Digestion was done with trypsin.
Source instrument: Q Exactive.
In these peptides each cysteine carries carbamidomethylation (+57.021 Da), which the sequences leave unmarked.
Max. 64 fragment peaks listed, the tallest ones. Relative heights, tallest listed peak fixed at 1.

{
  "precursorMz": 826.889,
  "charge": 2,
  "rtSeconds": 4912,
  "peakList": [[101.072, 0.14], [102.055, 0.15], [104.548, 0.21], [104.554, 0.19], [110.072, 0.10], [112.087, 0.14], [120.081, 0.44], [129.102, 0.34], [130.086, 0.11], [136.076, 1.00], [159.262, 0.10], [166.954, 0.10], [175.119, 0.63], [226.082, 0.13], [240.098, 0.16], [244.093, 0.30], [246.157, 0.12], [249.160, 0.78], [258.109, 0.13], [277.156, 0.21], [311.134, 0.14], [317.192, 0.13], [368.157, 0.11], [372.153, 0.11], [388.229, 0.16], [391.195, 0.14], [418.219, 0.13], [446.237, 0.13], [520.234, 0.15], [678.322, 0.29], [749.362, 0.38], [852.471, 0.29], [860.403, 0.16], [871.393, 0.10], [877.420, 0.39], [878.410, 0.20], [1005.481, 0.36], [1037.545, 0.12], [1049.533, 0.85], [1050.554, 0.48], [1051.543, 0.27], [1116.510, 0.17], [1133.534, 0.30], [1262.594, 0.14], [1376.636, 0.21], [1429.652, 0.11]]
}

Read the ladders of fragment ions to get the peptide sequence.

The precursor at m/z 826.889 with charge 2+ has a neutral mass of 1651.763 Da.

y ions: C-terminus first, starting mass water plus a proton (19.018):
y1 175.119: +156.101 = R
y2 246.157: +71.038 = A
y3 317.192: +71.035 = A
y4 446.237: +129.045 = E
y6 678.322: +232.085 = a gap consistent with M + T
y7 749.362: +71.040 = A
y8 877.420: +128.058 = Q
y9 1005.481: +128.061 = Q
y10 1133.534: +128.053 = Q
y11 1262.594: +129.060 = E
y12 1376.636: +114.042 = N
Subtract the last y ion from the whole peptide (MH+): 276.13 = a gap consistent with L/I + Y

b series (read from the N-terminus; start 1.007, a proton):
b2 277.156: +276.149 = a gap consistent with L/I + Y
b3 391.195: +114.039 = N
b4 520.234: +129.039 = E

That gives <gap 276.149>NEQQQA<gap 232.085>EAAR; these steps do not settle the rest.

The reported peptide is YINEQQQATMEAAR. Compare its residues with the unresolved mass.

YI accounts for the 276.149 gap (calc. 276.147).
TM accounts for the 232.085 gap (calc. 232.088).
The peptide's calculated mass is 1651.762 Da.

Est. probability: 0.99
Fragment matches: 101.072 [imm(Q)], 102.055 [imm(E)], 112.087 [imm(R-NH3)], 136.076 [imm(Y)], 175.119 [y1], 226.082 [int(NE-H2O)], 240.098 [int(EQ-H2O)], 244.093 [int(NE)], 246.157 [y2], 249.160 [a2], 258.109 [int(EQ)], 277.156 [b2], 317.192 [y3], 372.153 [int(NEQ)], 391.195 [b3], 446.237 [y4], 520.234 [b4], 678.322 [y6], 749.362 [y7], 860.403 [y8-NH3], 877.420 [y8], 1005.481 [y9], 1116.510 [y10-NH3], 1133.534 [y10], 1262.594 [y11], 1376.636 [y12]